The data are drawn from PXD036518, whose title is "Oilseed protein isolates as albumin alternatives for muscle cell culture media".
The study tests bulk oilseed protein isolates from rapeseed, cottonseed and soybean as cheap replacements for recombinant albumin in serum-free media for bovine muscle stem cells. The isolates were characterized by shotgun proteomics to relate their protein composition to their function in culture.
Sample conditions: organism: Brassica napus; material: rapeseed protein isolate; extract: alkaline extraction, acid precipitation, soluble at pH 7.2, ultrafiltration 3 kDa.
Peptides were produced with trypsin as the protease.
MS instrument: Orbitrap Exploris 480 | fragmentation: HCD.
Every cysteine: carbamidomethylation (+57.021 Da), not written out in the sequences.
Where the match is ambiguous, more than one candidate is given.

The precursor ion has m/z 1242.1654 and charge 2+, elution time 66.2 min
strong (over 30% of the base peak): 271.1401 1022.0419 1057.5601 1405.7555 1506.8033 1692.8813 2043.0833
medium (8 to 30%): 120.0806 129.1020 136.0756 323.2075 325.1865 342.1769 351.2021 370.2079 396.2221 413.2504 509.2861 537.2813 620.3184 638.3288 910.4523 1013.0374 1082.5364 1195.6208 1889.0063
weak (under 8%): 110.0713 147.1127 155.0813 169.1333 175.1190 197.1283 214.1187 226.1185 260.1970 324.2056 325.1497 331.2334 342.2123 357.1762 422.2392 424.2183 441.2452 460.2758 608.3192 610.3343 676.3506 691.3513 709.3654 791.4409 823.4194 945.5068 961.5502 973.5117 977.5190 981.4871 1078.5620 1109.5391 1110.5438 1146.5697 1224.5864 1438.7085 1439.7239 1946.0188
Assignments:
147.1127	y1
260.1970	y2
331.2334	y3
460.2758	y4
676.3506	y6
823.4194	y7
910.4523	y8
981.4871	y9
1082.5364	y10
1195.6208	y11
1405.7555	y13
1506.8033	y14
1692.8813	y15
1889.0063	y17
1946.0188	y18
973.5117	y18++
2043.0833	y19
1022.0419	y19++
1057.5601	y20++
214.1187	b2
271.1401	b3
370.2079	b4
441.2452	b5
791.4409	b9
977.5190	b10
1078.5620	b11
129.1020	y1-H2O
1013.0374	y19-H2O++
424.2183	b5-NH3
342.2123	a4
413.2504	a5
155.0813	internal PG
169.1333	internal PV-CO
197.1283	internal PV
226.1185	internal APG
325.1865	internal GVAP
342.1769	internal NGVA
351.2021	internal PGPV
537.2813	internal PGPVW
638.3288	internal PGPVWT
120.0806	imm. F
First choice: VNGVAPGPVWTPLITASFSEEAIK
Estimated confidence: 0.99
Monoisotopic mass: 2482.3108 Da; Error: +2.2 ppm; Neutral mass: 2482.316 Da